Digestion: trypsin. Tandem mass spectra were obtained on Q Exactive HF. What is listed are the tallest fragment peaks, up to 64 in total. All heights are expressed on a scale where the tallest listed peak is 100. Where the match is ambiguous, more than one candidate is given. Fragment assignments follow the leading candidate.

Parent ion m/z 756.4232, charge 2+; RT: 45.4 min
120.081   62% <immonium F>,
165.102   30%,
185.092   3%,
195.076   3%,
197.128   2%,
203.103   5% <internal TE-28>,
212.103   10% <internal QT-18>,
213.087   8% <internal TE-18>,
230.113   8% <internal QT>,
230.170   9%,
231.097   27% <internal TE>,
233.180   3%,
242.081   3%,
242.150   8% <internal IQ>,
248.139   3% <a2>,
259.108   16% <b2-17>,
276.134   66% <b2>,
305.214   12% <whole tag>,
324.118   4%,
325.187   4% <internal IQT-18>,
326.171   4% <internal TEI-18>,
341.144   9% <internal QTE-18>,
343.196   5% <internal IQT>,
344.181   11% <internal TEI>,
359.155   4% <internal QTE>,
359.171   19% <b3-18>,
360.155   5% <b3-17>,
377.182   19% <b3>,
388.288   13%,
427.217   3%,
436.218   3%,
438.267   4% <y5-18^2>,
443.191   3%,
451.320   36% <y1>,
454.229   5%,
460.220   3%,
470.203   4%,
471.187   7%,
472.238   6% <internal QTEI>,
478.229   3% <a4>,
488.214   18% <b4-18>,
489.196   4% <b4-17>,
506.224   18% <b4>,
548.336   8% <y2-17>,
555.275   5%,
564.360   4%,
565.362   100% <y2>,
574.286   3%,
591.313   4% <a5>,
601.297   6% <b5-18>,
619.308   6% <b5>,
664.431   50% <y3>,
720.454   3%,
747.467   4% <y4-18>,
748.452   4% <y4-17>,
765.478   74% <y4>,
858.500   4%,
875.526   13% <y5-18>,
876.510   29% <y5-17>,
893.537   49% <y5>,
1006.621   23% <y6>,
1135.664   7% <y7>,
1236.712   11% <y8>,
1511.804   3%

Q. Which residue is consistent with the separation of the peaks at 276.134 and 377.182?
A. Taking the difference yields 101.048, in agreement with threonine (T), residue mass 101.048.

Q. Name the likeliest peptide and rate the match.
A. {"FQTEIQTVNK(tmtpro)": "confident, 99%"}